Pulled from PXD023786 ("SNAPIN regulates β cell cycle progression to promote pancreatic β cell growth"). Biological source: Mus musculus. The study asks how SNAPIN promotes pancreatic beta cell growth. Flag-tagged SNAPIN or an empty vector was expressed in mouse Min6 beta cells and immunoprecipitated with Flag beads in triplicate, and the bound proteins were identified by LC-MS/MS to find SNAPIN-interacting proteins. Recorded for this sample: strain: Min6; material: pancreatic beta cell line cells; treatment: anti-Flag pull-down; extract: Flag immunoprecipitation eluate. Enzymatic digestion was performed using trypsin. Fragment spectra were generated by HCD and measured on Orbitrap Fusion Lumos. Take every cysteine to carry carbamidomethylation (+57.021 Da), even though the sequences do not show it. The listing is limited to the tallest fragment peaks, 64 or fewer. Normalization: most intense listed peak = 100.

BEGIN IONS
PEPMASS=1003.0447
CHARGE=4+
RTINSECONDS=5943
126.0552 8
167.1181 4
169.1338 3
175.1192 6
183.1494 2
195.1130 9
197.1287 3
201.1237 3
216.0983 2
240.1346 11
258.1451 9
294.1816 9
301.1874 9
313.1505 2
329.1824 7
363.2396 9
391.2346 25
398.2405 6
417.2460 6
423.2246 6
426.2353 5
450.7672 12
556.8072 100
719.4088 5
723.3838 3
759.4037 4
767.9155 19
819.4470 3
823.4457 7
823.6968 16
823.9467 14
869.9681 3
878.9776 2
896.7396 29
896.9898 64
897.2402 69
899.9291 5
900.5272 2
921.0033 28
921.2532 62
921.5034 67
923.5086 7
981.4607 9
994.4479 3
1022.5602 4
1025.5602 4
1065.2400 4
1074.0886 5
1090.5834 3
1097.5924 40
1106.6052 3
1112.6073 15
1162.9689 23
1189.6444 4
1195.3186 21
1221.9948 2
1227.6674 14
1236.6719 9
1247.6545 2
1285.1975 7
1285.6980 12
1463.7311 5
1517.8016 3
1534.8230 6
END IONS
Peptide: LSGAPPPVPPASVRPCLTPAPTPTIPPIDPDVLRDLER (0.90)
Mods: only the fixed ones; Molecular formula: C180H294N48O53S
Matched peaks:
* 175.12 = y1 +R
* 417.25 = y3 +LE
* 900.53 = y7
* 450.77 = y7^2
* 1112.61 = y9 +PD
* 556.81 = y9^2
* 1534.82 = y13
* 767.92 = y13^2
* 923.51 = y16^2 +PTI
* 1022.56 = y18^2 +PT
* 1106.61 = y20^2 +PA
* 1065.24 = y29^3
* 1097.59 = y30^3 +P
* 1162.97 = y32^3 +PV
* 1195.32 = y33^3 +P
* 1227.67 = y34^3 +P
* 201.12 = b2 +LS
* 258.15 = b3 +G
* 329.18 = b4 +A
* 426.24 = b5 +P
* 719.41 = b8 +PPV
* 1517.80 = y13-NH3
* 759.40 = y13-NH3^2
* 240.13 = b3-H2O
* 301.19 = a4
* 398.24 = a5
* 216.10 = internal SGA
* 294.18 = internal PPV
* 313.15 = internal SGAP
* 391.23 = internal PPPV
* 423.22 = internal PPID